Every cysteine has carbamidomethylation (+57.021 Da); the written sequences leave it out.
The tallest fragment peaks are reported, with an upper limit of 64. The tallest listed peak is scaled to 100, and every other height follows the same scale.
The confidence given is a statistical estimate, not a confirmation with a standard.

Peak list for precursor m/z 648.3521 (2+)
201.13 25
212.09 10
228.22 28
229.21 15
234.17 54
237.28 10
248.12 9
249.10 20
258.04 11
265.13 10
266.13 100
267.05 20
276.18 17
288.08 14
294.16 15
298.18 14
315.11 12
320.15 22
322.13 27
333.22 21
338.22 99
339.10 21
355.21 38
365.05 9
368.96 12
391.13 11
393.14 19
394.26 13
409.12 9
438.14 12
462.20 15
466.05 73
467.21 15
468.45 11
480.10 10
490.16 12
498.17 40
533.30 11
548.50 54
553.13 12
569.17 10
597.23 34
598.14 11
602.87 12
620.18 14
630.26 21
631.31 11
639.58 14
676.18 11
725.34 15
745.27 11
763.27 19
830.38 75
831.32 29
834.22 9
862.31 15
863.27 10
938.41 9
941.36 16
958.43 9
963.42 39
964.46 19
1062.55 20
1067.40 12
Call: TVHQPISAEVKS
Chance of being right: 0.99
Modifications: none
Formula: C56H94N16O19
Matched intensity: 43%
Backbone bonds with an ion: 8 of 11
Protein: Urease subunit gamma (ureA, P75030)
Location: 94-105
Species: Bacillus subtilis
Residues whose order the peaks leave open: T1-V2, P5-I6, K11-S12
Fragment ions: 201.13 is b2 | 234.17 is y2 | 320.15 is b3-H2O | 333.22 is y3 | 338.22 is b3 | 462.20 is y4 | 466.05 is b4 | 467.21 is b4 isotope | 533.30 is y5 | 548.50 is y10++ | 620.18 is y6 | 639.58 is precursor-H2O++ | 830.38 is y8 | 831.32 is y8 isotope | 958.43 is y9 | 963.42 is b9 | 964.46 is b9 isotope | 1062.55 is b10

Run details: Sample source (organism): Bacillus subtilis subsp. subtilis NCIB 3610 = ATCC 6051 = DSM 10. Recorded for this sample: strain: NCIB 3610; material: pellicle biofilm cells; time: 32 h. Cleavage enzyme: trypsin. Fragmentation technique: HCD. Fragments were measured at unit resolution, so match them within 0.5 m/z.